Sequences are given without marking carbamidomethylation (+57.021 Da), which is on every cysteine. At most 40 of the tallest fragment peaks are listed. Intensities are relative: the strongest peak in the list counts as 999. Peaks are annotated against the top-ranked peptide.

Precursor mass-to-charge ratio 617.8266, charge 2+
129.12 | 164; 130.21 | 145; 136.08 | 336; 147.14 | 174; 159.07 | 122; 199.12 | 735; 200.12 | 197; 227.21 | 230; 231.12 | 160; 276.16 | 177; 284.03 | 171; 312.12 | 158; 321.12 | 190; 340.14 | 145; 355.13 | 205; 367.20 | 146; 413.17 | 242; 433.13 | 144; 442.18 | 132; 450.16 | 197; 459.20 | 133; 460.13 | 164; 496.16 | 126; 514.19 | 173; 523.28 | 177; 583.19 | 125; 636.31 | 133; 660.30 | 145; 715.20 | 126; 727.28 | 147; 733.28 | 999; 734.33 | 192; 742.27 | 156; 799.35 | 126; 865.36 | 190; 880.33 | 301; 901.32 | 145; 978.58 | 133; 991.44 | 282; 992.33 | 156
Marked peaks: 147.14 = y1 | 321.12 = y3 | 450.16 = y4 | 636.31 = y5 | 733.28 = y6 | 367.20 = y6++ | 880.33 = y7 | 227.21 = b2 | 355.13 = b3 | 129.12 = y1-H2O | 433.13 = y4-NH3 | 991.44 = y8-NH3 | 199.12 = a2 | 159.07 = imm. W | 734.33 = y6 isotope | 992.33 = y8-NH3 isotope
Top candidate: LIQFPWESSK (99%)
Elemental formula: C59H87N13O16
Monoisotopic mass: 1233.6394 Da
Matched intensity: 53%
Cleavages seen: 7 of 9
Organism: Trichodesmium erythraeum
Neutral mass: 1233.639 Da
Residues the ladder does not order: none

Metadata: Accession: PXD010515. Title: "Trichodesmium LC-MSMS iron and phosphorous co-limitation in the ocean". Organism of origin: Trichodesmium erythraeum IMS101. Sample details: strain: IMS101. The peptides result from digestion with trypsin. Spectrometer: Orbitrap Fusion. Low-resolution MS/MS; allow 0.5 m/z on fragment masses.